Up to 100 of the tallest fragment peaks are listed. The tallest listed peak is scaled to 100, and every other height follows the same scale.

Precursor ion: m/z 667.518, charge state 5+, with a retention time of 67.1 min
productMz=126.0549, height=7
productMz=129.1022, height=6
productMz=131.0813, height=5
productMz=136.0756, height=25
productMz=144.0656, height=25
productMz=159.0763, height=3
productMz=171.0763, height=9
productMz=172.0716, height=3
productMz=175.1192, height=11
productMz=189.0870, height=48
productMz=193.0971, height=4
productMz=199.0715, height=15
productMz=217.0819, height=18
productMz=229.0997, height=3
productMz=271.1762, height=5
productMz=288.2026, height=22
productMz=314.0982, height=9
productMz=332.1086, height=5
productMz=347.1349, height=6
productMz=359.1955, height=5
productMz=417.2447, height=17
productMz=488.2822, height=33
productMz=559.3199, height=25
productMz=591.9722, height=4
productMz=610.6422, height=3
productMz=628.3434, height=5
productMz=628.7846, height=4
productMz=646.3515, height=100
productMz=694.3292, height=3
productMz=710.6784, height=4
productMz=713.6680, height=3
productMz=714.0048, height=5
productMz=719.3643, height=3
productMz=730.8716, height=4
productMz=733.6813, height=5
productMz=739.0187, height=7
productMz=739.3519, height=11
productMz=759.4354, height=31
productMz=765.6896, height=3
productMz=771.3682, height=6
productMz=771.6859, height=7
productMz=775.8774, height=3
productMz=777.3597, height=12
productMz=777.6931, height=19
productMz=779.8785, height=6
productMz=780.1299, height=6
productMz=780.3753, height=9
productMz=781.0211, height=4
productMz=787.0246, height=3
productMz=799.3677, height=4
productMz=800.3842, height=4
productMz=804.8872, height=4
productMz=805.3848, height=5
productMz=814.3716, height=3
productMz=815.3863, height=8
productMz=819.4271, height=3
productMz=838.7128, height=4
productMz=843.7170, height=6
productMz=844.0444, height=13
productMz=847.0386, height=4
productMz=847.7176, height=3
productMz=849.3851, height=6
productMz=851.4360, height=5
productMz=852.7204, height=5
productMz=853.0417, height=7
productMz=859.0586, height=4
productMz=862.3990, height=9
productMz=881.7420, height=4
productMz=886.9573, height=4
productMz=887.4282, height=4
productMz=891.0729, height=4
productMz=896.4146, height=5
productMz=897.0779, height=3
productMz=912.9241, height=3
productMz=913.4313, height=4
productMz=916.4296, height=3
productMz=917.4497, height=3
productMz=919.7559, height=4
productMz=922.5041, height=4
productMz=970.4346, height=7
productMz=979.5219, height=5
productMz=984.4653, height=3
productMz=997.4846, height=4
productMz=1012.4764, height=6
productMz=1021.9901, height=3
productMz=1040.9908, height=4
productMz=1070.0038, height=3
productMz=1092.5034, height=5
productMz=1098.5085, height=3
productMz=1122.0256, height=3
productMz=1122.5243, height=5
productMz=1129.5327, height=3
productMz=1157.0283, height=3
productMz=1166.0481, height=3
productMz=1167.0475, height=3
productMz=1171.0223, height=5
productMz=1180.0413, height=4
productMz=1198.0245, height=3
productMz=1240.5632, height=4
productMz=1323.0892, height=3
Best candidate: DTDSEEEIREAFRVFDKDGN[Deamidated]GYISAAELR (very likely); or DTDSEEEIREAFRVFDKDGNGYISAAELR selected as M+1 (long shot)
The 1 Da shift has two readings: isotope or deamidation.
PTMs: deamidation on N20
Molecular formula: C142H217N39O54
Measured neutral mass: 3332.554 Da
Order taken from the database: D1-T2, S4-F15, K17-N20
Peak annotations (first sequence): y1+ +R 175.1192, y2+ +L 288.2026, y3+ +E 417.2447, y4+ +A 488.2822, y5+ +A 559.3199, y6+ +S 646.3515, y7+ +I 759.4354, y8+ +Y 922.5041, y9+ +G 979.5219, b2+ +DT 217.0819, b3+ +D 332.1086, b15++ 912.9241, b16++ +D 970.4346, y2-NH3+ 271.1762, y6-H2O+ 628.3434, b2-H2O+ 199.0715, b3-H2O+ 314.0982, b21-NH3++ 1198.0245, a2+ 189.0870, int. SA-CO 131.0813, int. SA 159.0763, immonium Y 136.0756, b15++ 13C 913.4313

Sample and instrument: Organism(s): Homo sapiens. Recorded for this sample: clinical group: histologically normal; time: fetal; material: ovary; extract: basic reversed-phase peptide fractionation; method: basic reversed-phase fractionation, LTQ Orbitrap Elite; fraction: 11. Proteolysis was carried out with trypsin. Fragment ions were generated by HCD.